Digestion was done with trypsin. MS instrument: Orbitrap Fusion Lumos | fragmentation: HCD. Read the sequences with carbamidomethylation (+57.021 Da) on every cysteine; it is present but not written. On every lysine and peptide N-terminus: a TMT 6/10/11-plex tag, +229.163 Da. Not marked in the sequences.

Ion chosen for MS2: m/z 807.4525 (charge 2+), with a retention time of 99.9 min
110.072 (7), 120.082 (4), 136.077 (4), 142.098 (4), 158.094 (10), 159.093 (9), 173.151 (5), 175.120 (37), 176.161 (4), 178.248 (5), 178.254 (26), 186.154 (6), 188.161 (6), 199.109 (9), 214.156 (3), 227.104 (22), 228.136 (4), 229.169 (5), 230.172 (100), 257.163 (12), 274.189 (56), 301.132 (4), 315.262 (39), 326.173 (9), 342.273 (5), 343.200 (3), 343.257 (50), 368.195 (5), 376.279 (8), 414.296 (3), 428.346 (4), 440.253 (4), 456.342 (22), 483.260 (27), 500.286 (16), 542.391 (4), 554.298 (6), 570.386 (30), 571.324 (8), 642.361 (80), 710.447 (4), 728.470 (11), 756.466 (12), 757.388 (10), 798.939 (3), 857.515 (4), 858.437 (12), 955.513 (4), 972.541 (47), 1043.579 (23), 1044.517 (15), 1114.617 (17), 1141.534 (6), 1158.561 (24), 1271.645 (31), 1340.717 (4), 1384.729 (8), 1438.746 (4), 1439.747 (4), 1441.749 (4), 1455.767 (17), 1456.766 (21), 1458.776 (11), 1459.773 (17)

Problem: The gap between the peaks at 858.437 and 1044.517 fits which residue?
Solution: Difference 186.080, in line with tryptophan (W) (residue mass 186.079).

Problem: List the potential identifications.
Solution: ILNWTDAAPEVR [99%]

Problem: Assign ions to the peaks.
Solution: 158.094: y1-NH3, 159.093: imm(W), 175.120: y1, 199.109: int. PE-CO, 227.104: int. PE, 228.136: int. LN, 230.172: cleaved tag, 257.163: y2-NH3, 274.189: y2, 301.132: int. NW, 315.262: a1, 326.173: int. PEV, 343.257: b1, 428.346: a2, 456.342: b2, 483.260: y4-NH3, 500.286: y4, 542.391: a3, 554.298: y5-NH3, 570.386: b3, 571.324: y5, 642.361: y6, 728.470: a4, 756.466: b4, 757.388: y7, 798.939: prec-NH3++, 857.515: b5, 858.437: y8, 955.513: b6-NH3, 972.541: b6, 1043.579: b7, 1044.517: y9, 1114.617: b8, 1141.534: y10-NH3, 1158.561: y10, 1271.645: y11, 1340.717: b10

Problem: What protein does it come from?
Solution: DNA polymerase I (polA, B8FU82), residues 359 to 370.

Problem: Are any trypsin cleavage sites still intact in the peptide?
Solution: Count: 0.

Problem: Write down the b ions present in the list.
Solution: b1, b2, b3, b4, b5, b6, b7, b8 and b10.

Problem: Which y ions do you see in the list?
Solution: y1, y2, y4, y5, y6, y7, y8, y9, y10 and y11.